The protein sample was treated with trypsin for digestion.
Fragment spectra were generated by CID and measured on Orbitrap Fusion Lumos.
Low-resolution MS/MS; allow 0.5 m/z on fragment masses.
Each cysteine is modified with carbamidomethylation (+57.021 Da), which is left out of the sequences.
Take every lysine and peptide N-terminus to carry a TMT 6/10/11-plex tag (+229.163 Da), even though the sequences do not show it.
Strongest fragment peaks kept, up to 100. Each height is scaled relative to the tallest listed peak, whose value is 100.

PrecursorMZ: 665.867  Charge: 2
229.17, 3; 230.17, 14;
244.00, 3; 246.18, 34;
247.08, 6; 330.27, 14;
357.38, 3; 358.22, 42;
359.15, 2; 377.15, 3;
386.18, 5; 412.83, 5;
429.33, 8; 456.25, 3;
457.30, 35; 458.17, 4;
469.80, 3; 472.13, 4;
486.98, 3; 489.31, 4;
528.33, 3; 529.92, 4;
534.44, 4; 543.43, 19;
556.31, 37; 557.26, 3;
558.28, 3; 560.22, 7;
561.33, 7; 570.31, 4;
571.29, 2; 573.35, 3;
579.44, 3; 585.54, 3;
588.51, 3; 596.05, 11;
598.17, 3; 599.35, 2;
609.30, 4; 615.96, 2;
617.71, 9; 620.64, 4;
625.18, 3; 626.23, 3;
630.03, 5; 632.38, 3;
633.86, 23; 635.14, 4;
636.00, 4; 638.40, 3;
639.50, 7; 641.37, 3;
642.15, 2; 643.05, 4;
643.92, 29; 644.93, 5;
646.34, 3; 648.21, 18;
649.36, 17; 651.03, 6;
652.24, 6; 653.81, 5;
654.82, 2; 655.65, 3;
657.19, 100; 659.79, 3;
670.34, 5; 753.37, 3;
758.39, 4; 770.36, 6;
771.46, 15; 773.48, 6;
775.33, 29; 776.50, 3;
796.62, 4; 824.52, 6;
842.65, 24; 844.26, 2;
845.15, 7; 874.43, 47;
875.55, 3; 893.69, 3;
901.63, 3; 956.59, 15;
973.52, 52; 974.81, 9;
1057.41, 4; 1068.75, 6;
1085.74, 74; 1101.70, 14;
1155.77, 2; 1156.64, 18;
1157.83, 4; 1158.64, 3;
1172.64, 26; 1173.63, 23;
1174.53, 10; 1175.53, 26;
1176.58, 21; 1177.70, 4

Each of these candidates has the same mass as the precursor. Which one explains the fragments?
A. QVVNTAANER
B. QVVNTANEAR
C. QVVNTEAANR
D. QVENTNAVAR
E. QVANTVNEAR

Best fit: B
A count of matched b and y ions gives 13 for A, 16 for B, 11 for C, 9 for D and 14 for E.

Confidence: 0.99
Peaks accounted for:
229.17 → y2-NH3
246.18 → y2
330.27 → a1
358.22 → b1
359.15 → b1+i
429.33 → a2
457.30 → b2
458.17 → b2+i
489.31 → y4
528.33 → a3
556.31 → b3
557.26 → b3+i
560.22 → y5
657.19 → parent-H2O²⁺
670.34 → b4
753.37 → b5-H2O
758.39 → y7-NH3
771.46 → b5
775.33 → y7
776.50 → y7+i
824.52 → b6-H2O
842.65 → b6
874.43 → y8
875.55 → y8+i
956.59 → b7
973.52 → y9
1085.74 → b8
1156.64 → b9
1157.83 → b9+i